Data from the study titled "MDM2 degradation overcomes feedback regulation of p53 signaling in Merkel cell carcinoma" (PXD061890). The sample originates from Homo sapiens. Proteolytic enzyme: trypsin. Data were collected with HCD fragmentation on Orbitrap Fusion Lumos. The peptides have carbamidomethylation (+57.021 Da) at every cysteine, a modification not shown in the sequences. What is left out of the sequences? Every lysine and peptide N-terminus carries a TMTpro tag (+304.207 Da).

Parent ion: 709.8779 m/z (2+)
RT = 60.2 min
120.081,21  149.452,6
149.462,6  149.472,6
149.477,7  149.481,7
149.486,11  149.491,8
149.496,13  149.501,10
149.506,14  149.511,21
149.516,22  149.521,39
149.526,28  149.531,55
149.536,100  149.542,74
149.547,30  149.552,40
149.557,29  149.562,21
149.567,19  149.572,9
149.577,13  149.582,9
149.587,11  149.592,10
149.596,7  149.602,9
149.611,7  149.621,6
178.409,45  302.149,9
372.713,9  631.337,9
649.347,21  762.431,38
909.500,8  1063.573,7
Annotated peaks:
649.347  b4
762.431  b5 +L
909.500  b6 +F
631.337  b4-H2O
1063.573  b8-H2O
120.081  imm(F)
Suggested sequence: DGATLFATVGY - toss-up, 55%
Neutral mass: 1417.741 Da